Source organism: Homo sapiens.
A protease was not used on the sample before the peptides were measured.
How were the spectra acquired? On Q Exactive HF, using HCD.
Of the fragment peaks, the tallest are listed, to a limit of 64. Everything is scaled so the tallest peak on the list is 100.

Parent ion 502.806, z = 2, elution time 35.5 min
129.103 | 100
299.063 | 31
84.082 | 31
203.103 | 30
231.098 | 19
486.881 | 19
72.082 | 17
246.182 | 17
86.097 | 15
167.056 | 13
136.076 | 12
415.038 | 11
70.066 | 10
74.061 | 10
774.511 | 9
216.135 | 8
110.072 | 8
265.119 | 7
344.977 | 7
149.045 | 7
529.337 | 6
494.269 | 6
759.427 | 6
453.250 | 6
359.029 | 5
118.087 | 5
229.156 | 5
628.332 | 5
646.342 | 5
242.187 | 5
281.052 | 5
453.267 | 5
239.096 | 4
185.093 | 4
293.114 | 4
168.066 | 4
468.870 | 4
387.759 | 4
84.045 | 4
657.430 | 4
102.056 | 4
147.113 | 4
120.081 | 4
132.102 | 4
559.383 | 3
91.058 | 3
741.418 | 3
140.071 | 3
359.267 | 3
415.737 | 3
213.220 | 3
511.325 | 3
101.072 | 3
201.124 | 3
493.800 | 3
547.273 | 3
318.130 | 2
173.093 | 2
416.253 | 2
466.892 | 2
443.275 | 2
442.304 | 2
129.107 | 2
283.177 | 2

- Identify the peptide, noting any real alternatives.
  {"TESKTVIKV": 0.99}

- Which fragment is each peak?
  72.08 immonium V, 74.06 a1, 84.05 immonium E-H2O, 84.08 immonium K-NH3, 86.10 immonium L/I, 102.06 immonium E, 118.09 y1, 203.10 a2, 229.16 y2-NH3, 231.10 b2, 246.18 y2, 318.13 b3, 359.27 y3, 387.76 y7++, 416.25 int SKTV, 442.30 int KTVI, 443.28 y8-H2O++, 493.80 precursor-H2O++, 547.27 b5, 559.38 y5, 628.33 b6-H2O, 646.34 b6, 741.42 b7-H2O, 759.43 b7, 774.51 y7

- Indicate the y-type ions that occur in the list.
  y1, y2, y3, y5 and y7.

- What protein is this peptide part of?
  Nucleosome-remodeling factor subunit BPTF (BPTF, Q12830), residues 1723 to 1731.

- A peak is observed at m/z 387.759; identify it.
  The peak at m/z 387.759 belongs to y7++, i.e. the last 7 residues (SKTVIKV), charge 2+.

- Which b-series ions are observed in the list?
  b2, b3, b5, b6 and b7.